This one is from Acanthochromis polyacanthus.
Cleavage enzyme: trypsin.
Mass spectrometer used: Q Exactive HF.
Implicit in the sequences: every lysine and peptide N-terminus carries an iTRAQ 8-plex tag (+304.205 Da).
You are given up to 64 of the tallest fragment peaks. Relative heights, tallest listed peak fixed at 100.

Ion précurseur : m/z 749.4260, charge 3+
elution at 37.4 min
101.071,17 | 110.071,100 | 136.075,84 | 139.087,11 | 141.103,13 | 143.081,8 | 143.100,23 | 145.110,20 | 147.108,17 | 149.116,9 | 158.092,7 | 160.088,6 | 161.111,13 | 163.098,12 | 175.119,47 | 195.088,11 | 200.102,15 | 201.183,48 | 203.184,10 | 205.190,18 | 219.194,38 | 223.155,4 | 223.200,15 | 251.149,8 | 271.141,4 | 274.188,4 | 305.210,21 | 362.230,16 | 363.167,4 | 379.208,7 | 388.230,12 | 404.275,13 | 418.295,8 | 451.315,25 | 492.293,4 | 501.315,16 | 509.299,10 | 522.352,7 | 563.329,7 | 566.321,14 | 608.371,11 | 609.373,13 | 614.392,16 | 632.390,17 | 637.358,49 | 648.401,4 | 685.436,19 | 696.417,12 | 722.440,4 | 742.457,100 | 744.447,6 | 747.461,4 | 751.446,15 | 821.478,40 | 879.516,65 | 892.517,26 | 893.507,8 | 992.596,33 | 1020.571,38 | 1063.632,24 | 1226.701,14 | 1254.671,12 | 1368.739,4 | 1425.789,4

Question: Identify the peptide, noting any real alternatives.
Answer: GFGALAAQYALHGALLAAAR 0.99

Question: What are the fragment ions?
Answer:
101.071 → immonium Q
110.071 → immonium H
136.075 → immonium Y
143.081 → internal AA
158.092 → y1-NH3
175.119 → y1
195.088 → internal HG
200.102 → internal AQ
223.155 → internal LH-CO
251.149 → internal LH
271.141 → internal AAQ
305.210 → whole tag
362.230 → b1
363.167 → internal AQY
379.208 → internal ALHG
388.230 → y4
501.315 → y5
509.299 → b2
566.321 → b3
614.392 → y6
637.358 → b4
685.436 → y7
742.457 → y8
821.478 → b6
879.516 → y9
892.517 → b7
992.596 → y10
1020.571 → b8
1063.632 → y11
1226.701 → y12
1254.671 → b10
1425.789 → y14

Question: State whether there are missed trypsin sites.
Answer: No missed sites.

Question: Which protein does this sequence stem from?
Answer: Solute carrier family 25 member 46 (A0A3Q1G285), residues 370 to 389.